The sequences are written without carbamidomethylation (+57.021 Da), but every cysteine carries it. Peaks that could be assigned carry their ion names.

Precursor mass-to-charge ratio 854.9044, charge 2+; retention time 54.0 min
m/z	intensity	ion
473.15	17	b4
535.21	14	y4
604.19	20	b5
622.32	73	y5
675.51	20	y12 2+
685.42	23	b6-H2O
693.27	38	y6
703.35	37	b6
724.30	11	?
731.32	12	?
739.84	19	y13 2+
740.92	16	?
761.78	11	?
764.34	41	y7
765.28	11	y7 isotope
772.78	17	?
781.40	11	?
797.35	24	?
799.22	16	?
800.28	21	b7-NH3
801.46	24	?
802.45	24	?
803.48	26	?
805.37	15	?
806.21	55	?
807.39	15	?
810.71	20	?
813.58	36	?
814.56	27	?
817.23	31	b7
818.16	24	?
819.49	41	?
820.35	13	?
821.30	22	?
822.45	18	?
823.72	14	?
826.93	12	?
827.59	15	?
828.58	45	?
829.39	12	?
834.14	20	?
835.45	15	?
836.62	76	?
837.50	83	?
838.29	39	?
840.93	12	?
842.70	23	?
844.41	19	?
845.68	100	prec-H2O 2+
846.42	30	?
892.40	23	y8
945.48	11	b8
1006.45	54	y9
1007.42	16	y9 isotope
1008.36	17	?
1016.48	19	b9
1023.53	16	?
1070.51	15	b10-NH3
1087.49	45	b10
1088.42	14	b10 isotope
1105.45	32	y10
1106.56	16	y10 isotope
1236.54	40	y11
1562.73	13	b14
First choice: MVEIMVNQAASCDLK
How sure: secure, 99%
Modified residues: only the fixed ones
Elemental formula: C70H121N19O24S3
Monoisotopic mass: 1707.7994 Da
Intensity explained: 45%
Cleavages seen: 11 of 14
Stretches of unproven order: M1-V2, C12-L14

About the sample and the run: The peptides come from proteins digested with trypsin. Tandem mass spectra were obtained by CID. Low-resolution MS/MS; allow 0.5 m/z on fragment masses.